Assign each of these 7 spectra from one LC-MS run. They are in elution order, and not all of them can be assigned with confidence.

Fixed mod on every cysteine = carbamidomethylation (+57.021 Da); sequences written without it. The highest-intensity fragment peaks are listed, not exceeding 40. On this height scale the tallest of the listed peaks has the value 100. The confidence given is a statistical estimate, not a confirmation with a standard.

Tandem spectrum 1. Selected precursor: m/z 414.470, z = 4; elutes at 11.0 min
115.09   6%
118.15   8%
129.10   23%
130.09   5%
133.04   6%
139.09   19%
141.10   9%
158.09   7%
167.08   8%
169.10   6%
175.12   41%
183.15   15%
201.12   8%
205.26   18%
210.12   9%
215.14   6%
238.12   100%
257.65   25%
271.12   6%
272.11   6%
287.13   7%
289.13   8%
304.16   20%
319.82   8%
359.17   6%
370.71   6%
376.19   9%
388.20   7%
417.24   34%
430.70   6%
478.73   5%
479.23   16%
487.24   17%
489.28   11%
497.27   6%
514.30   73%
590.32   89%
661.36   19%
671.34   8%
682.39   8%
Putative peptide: CKVNN(deam)KDLPAPIER
Posterior probability: 55%
Could also be: CKVN(deam)NKDLPAPIER [40%]
Peak assignments (top candidate):
y4 514.30
y1 175.12
y3 417.24
y4^2 257.65
y2 304.16
b8^2 487.24
internal-PA-CO 141.10
b2 289.13
y6 682.39
b3 388.20
y1-NH3 158.09
y2-NH3 287.13
b2-H2O 271.12
b7^2 430.70
internal-PA 169.10
a1 133.04
b2-NH3 272.11
y4-NH3 497.27
b8-NH3^2 478.73

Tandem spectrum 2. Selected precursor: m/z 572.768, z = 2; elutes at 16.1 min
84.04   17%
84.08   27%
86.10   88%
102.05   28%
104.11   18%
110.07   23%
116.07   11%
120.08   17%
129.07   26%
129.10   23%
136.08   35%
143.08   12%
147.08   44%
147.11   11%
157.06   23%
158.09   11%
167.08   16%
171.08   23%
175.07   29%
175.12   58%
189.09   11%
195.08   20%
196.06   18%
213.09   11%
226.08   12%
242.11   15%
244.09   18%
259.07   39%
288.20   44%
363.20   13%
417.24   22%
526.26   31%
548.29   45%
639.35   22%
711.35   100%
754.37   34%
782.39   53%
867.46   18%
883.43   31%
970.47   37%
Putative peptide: not identified

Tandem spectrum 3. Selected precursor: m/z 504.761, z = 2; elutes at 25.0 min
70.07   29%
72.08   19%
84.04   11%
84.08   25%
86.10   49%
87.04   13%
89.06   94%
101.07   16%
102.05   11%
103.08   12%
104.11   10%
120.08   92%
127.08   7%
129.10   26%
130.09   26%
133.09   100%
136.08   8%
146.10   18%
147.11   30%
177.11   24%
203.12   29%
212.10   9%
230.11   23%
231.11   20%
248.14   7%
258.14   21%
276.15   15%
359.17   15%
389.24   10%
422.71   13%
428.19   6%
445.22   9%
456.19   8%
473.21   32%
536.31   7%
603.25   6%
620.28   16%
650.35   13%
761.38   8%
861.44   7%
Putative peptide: (+26)-FGQNFLEK
Posterior probability: 70%
Could also be: other [30%]
Peak assignments:
F immonium 120.08
L/I immonium 86.10
b4 473.21
y1 147.11
a2 203.12
y1-H2O 129.10
y1-NH3 130.09
K-NH3 immonium 84.08
y2-H2O 258.14
b2 231.11
a1 146.10
Q immonium 101.07
b5 620.28
y2 276.15
b3 359.17
y5 650.35
E-H2O immonium 84.04
E immonium 102.05
y3 389.24
a4 445.22
b4-NH3 456.19
y6-NH3 761.38
y4 536.31
b5-NH3 603.25

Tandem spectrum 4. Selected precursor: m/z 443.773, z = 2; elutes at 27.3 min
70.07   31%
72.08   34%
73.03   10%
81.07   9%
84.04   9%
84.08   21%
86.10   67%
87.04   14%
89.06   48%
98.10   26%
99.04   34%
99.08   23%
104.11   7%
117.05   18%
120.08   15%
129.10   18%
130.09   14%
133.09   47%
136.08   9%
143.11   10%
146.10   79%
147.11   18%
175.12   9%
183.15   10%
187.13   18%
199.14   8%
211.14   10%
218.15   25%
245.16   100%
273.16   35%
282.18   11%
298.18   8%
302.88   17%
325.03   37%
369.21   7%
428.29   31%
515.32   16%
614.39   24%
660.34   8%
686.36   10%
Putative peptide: (+26)-VFVSPLAK
Posterior probability: 85%
Could also be: other [15%]
Modified residues: an acetaldehyde adduct on the N-terminus
Calculated mass: 885.5324 Da
Share of listed intensity explained: 55%
Order not shown by the fragments: V1-F2, P5-L6
Peak assignments:
a2 245.16
L/I immonium 86.10
b2 273.16
V immonium 72.08
y4 428.29
P immonium 70.07
a1 98.10
y2 218.15
y6 614.39
K-NH3 immonium 84.08
y1 147.11
y1-H2O 129.10
y5 515.32
F immonium 120.08
y1-NH3 130.09
internal-PLA 282.18
internal-PL 211.14
internal-PL-CO 183.15
internal-SPL 298.18
internal-SPLA 369.21

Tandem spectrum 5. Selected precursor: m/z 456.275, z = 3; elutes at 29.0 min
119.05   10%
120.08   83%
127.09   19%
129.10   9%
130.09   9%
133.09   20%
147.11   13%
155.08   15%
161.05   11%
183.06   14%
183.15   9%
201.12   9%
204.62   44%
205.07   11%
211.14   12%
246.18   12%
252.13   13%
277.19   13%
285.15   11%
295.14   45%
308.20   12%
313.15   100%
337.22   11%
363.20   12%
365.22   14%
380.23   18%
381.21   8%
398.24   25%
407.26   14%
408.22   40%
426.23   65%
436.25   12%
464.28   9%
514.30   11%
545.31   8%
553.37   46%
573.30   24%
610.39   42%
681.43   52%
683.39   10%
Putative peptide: (+26)-QGTIFLAGPPLVK
Posterior probability: 90%
Could also be: none in contention
Modified residues: an acetaldehyde adduct on the N-terminus
Calculated mass: 1365.8020 Da
Share of listed intensity explained: 77%
Order not shown by the fragments: G2-T3, P9-L11
Peak assignments:
b3 313.15
F immonium 120.08
b4 426.23
y7 681.43
y5 553.37
b3-H2O 295.14
y6 610.39
b4-H2O 408.22
a4 398.24
b5 573.30
a1 127.09
b1 155.08
internal-PPLV 407.26
internal-GPPL 365.22
internal-GPP 252.13
y1 147.11
y5^2 277.19
internal-PPL 308.20
internal-PL 211.14
y2 246.18
a3 285.15
y1-H2O 129.10
y1-NH3 130.09
internal-PL-CO 183.15
a5 545.31

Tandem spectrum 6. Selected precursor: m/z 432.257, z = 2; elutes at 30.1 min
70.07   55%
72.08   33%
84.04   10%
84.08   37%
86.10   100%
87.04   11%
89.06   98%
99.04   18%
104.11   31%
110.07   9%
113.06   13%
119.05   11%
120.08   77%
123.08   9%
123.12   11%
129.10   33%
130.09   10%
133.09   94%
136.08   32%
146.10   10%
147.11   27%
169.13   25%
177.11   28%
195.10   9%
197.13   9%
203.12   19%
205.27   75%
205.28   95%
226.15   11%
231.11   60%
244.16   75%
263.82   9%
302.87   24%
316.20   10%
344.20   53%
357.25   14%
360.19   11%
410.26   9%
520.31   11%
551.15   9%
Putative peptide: (+26)-FGLYLPK
Posterior probability: 90%
Could also be: none in contention
Modified residues: an acetaldehyde adduct on the N-terminus
Calculated mass: 862.4953 Da
Share of listed intensity explained: 49%
Order not shown by the fragments: F1-G2
Peak assignments:
L/I immonium 86.10
F immonium 120.08
y2 244.16
b2 231.11
P immonium 70.07
b3 344.20
K-NH3 immonium 84.08
y1-H2O 129.10
Y immonium 136.08
y1 147.11
a2 203.12
y3 357.25
y4 520.31
y2-H2O 226.15
a3 316.20
a1 146.10
y1-NH3 130.09

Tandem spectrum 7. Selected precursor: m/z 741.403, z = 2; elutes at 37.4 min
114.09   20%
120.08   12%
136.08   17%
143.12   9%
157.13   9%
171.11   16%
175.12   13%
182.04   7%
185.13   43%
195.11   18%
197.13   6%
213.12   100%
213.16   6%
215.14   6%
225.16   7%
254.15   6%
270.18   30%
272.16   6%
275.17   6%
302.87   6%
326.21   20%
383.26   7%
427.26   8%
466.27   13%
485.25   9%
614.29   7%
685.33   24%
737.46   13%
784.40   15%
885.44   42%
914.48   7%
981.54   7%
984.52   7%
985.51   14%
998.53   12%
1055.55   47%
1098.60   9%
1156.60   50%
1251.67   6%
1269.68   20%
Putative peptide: (ac)-VALTGLTVAEYFR
Posterior probability: 85%
Could also be: other [15%]
Modified residues: acetylation on the N-terminus
Calculated mass: 1480.7926 Da
Share of listed intensity explained: 80%
Order not shown by the fragments: V1-A2, Y11-F12
Peak assignments:
b2 213.12
y10 1156.60
y9 1055.55
a2 185.13
y7 885.44
y5 685.33
y11 1269.68
b3 326.21
a1 114.09
b2-H2O 195.11
Y immonium 136.08
internal-GL 171.11
y6 784.40
b5-H2O 466.27
y1 175.12
F immonium 120.08
y8 998.53
internal-GL-CO 143.12
y3 485.25
b4 427.26
y4 614.29
y11-H2O 1251.67
internal-LTG-H2O 254.15
internal-LTG 272.16
internal-LT 215.14
internal-LT-H2O 197.13

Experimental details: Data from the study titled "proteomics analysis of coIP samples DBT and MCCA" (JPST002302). The specimen is from Mus musculus. Recorded for this sample: treatment: anti-MCCA antibody pull-down. Protease: trypsin. The instrument was Q Exactive, and the fragmentation method was HCD.